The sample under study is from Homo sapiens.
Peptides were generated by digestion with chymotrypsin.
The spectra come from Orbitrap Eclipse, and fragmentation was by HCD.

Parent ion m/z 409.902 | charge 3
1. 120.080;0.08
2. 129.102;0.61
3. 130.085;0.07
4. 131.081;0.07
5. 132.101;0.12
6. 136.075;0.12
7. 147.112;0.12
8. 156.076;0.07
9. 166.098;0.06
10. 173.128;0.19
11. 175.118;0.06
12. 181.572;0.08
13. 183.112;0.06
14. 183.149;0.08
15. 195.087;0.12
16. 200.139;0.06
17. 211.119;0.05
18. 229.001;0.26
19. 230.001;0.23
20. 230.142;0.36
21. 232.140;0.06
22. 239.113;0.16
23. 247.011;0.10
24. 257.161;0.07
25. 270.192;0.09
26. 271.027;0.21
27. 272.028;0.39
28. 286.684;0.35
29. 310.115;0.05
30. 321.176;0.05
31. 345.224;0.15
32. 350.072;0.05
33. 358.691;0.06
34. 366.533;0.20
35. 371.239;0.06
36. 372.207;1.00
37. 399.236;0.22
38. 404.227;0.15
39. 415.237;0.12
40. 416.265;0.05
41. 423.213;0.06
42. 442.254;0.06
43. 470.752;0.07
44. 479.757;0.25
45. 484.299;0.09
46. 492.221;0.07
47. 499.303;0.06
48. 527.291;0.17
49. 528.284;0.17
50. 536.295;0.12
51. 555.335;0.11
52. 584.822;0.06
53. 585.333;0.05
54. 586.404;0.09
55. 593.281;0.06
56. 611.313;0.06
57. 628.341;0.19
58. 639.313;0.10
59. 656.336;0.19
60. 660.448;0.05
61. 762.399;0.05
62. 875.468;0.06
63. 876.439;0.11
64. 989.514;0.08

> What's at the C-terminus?
Leucine or isoleucine, i.e. L/I.

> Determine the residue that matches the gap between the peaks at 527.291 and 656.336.
Observed difference: 129.045. Matching residue: glutamate (E). Residue mass: 129.043.

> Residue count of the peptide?
It contains 10 residues.

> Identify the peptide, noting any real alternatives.
RLEQEARGRL (prob. 99%)

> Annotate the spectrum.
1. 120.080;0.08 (?)
2. 129.102;0.61 (?)
3. 130.085;0.07 (?)
4. 131.081;0.07 (?)
5. 132.101;0.12 (y(1))
6. 136.075;0.12 (?)
7. 147.112;0.12 (?)
8. 156.076;0.07 (?)
9. 166.098;0.06 (?)
10. 173.128;0.19 (?)
11. 175.118;0.06 (?)
12. 181.572;0.08 (?)
13. 183.112;0.06 (?)
14. 183.149;0.08 (?)
15. 195.087;0.12 (?)
16. 200.139;0.06 (?)
17. 211.119;0.05 (?)
18. 229.001;0.26 (?)
19. 230.001;0.23 (?)
20. 230.142;0.36 (?)
21. 232.140;0.06 (?)
22. 239.113;0.16 (?)
23. 247.011;0.10 (?)
24. 257.161;0.07 (?)
25. 270.192;0.09 (b(2))
26. 271.027;0.21 (?)
27. 272.028;0.39 (?)
28. 286.684;0.35 (y(5)^2+)
29. 310.115;0.05 (?)
30. 321.176;0.05 (?)
31. 345.224;0.15 (y(3))
32. 350.072;0.05 (?)
33. 358.691;0.06 (?)
34. 366.533;0.20 (?)
35. 371.239;0.06 (a(3))
36. 372.207;1.00 (?)
37. 399.236;0.22 (b(3))
38. 404.227;0.15 (parent-NH3^3+)
39. 415.237;0.12 (y(7)^2+)
40. 416.265;0.05 (?)
41. 423.213;0.06 (?)
42. 442.254;0.06 (?)
43. 470.752;0.07 (b(8)^2+)
44. 479.757;0.25 (y(8)^2+)
45. 484.299;0.09 (y(4)-NH3)
46. 492.221;0.07 (?)
47. 499.303;0.06 (?)
48. 527.291;0.17 (b(4))
49. 528.284;0.17 (?)
50. 536.295;0.12 (y(9)^2+)
51. 555.335;0.11 (y(5)-NH3)
52. 584.822;0.06 (?)
53. 585.333;0.05 (?)
54. 586.404;0.09 (?)
55. 593.281;0.06 (?)
56. 611.313;0.06 (?)
57. 628.341;0.19 (a(5))
58. 639.313;0.10 (b(5)-NH3)
59. 656.336;0.19 (b(5))
60. 660.448;0.05 (?)
61. 762.399;0.05 (?)
62. 875.468;0.06 (?)
63. 876.439;0.11 (?)
64. 989.514;0.08 (?)

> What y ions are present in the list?
y1, y3, y5, y7, y8 and y9.

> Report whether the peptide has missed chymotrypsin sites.
Cleavage was missed after L2, for a total of 1.